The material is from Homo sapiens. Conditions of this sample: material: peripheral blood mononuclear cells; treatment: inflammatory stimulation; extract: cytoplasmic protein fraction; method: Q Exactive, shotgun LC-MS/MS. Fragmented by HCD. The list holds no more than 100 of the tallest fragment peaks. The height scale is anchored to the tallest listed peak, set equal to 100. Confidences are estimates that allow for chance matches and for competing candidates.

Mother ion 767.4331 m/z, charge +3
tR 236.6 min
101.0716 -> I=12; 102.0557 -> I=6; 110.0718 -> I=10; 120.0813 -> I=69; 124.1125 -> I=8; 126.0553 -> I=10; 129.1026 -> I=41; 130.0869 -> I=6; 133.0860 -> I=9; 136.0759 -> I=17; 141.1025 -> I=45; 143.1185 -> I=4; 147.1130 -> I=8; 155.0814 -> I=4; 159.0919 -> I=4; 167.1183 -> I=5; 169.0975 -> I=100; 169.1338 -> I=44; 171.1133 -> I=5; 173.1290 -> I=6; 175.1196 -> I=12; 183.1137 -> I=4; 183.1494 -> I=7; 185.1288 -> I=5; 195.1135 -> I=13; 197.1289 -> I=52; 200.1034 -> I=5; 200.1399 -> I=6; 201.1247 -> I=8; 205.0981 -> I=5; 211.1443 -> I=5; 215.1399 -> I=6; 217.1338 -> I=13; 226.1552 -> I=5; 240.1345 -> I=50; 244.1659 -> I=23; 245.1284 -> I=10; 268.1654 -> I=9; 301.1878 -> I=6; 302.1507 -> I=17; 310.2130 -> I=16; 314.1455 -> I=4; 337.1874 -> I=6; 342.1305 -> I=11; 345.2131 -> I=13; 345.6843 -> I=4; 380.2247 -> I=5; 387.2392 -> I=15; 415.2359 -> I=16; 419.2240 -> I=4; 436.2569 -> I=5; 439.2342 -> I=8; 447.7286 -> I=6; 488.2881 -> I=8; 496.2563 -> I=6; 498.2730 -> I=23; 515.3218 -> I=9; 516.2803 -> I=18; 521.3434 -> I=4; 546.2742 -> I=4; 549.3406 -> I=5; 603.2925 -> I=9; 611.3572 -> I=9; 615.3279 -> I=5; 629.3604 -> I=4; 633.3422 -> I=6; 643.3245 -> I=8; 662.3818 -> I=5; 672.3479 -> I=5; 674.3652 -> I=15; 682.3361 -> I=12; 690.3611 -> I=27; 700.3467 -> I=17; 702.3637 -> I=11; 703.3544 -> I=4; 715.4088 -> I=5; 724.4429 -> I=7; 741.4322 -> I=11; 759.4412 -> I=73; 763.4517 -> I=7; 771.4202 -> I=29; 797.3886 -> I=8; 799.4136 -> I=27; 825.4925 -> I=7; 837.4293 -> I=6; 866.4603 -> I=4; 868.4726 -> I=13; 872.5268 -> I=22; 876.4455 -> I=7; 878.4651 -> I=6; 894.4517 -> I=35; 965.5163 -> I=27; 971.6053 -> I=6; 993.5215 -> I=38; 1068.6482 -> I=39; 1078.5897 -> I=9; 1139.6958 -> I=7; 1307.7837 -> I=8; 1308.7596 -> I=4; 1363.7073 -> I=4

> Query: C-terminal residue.
Lysine, K.

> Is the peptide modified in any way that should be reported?
No.

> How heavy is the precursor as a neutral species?
2299.277 Da, obtained as 3 × (m/z − 1.00728).

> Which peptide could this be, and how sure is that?
PPPPPFGFGVPAAPVLPFGLTPK (prob. 99%)

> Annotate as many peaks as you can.
Imm-F 120.08 | y1-H2O+ 129.10 | y1-NH3+ 130.09 | y1+ 147.11 | a2+ 167.12 | b2+ 195.11 | y2-H2O+ 226.16 | internal PAA 240.13 | y2+ 244.17 | internal VPA 268.17 | internal PFG 302.15 | internal PVL 310.21 | internal PAAP 337.19 | y3+ 345.21 | y7++ 380.22 | internal LPFG 415.24 | internal PAAPV 436.26 | internal PPPF 439.23 | internal PPPFG 496.26 | y5+ 515.32 | internal PFGLT 516.28 | internal PPFGF 546.27 | internal PAAPVL 549.34 | internal PPFGFG 603.29 | internal PVLPFG 611.36 | b6-H2O+ 615.33 | b6+ 633.34 | internal PPPFGF 643.32 | y6+ 662.38 | b7-H2O+ 672.35 | b7+ 690.36 | y7-H2O+ 741.43 | y7+ 759.44 | b8+ 837.43 | a9+ 866.46 | y8+ 872.53 | b9-H2O+ 876.45 | b9+ 894.45 | y9+ 971.61 | b10+ 993.52 | y10+ 1068.65 | y11+ 1139.70 | y13+ 1307.78

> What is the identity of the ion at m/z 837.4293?
m/z 837.4293 is assigned as b8+, that is, the first 8 residues (PPPPPFGF), charge 1+.

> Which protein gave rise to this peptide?
Protein diaphanous homolog 1 (DIAPH1, O60610), residues 748 to 770.

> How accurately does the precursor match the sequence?
The m/z calculates to 767.4329, so the error is +0.2 ppm.

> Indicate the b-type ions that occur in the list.
b2, b6, b7, b8, b9 and b10.